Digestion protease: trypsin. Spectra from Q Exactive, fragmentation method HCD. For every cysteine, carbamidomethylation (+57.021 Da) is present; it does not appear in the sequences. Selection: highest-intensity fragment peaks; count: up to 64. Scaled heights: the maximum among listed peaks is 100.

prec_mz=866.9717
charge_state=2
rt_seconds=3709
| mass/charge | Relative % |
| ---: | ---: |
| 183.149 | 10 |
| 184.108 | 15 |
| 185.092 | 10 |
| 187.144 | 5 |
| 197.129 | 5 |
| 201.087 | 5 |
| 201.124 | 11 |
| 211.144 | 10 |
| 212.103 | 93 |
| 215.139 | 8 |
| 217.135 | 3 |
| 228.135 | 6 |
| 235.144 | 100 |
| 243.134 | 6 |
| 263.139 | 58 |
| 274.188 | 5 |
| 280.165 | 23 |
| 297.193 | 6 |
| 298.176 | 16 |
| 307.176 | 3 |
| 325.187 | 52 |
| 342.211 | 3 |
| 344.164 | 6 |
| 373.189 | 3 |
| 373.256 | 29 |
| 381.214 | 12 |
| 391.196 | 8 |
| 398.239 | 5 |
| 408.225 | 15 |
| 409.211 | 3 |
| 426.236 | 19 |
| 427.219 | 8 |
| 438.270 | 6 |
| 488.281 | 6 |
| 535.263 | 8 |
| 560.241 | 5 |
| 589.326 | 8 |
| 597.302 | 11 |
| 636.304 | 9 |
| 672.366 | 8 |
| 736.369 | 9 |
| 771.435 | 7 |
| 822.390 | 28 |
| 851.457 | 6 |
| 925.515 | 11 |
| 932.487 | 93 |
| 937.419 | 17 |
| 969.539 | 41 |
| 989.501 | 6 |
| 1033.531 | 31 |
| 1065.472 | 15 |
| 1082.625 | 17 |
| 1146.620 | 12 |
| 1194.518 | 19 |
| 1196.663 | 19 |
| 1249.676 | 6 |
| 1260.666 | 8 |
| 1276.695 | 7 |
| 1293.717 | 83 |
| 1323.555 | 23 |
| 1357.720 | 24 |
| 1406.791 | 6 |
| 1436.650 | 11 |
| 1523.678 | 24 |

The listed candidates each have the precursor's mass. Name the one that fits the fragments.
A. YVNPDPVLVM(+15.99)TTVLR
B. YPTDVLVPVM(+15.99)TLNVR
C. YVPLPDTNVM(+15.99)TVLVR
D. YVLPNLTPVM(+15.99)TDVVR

D, that is, YVLPNLTPVM(+15.99)TDVVR.

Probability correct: 99%
Fragment ions:
m/z 274.188: y2
m/z 373.256: y3
m/z 488.281: y4
m/z 589.326: y5
m/z 736.369: y6
m/z 932.487: y8
m/z 1033.531: y9
m/z 1146.620: y10
m/z 1260.666: y11
m/z 1357.720: y12
m/z 263.139: b2
m/z 672.366: y6-CH4SO
m/z 771.435: y7-CH4SO
m/z 409.211: y7-H2O^2
m/z 969.539: y9-CH4SO
m/z 1082.625: y10-CH4SO
m/z 1196.663: y11-CH4SO
m/z 1293.717: y12-CH4SO
m/z 235.144: a2
m/z 325.187: int(LPN)
m/z 344.164: int(PVM(+15.99))
m/z 426.236: int(PNLT)
m/z 438.270: int(LPNL)
m/z 560.241: int(PVM(+15.99)TD)
Another precursor seems to contribute: LPSLEEQDWTSSWR (2+), giving b2 211.144, b3 298.176, y4 535.263, y6 822.390, y7 937.419, y8 1065.472, y9 1194.518, y10 1323.555, y11 1436.650, y12 1523.678